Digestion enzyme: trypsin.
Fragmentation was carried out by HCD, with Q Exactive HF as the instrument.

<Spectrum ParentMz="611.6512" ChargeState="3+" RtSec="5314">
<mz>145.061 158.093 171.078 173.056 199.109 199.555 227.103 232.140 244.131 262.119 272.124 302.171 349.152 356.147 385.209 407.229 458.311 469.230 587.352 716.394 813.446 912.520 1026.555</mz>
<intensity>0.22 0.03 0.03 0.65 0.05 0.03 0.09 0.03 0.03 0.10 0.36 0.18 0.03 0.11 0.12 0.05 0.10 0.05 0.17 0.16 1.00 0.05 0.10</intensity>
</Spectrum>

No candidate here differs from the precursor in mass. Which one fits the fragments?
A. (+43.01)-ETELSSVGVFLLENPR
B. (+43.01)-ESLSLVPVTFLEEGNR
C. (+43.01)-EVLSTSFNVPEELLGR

Option C.

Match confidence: 90%
Labelled peaks: [(232.140, "y2"), (458.311, "y4"), (587.352, "y5"), (716.394, "y6"), (813.446, "y7"), (407.229, "y7++"), (912.520, "y8"), (1026.555, "y9"), (173.056, "b1"), (272.124, "b2"), (385.209, "b3"), (158.093, "y1-NH3"), (145.061, "a1"), (244.131, "a2"), (199.109, "internal PE-CO"), (227.103, "internal PE"), (262.119, "internal FN"), (302.171, "internal LST"), (349.152, "internal SFN"), (356.147, "internal PEE"), (469.230, "internal PEEL")]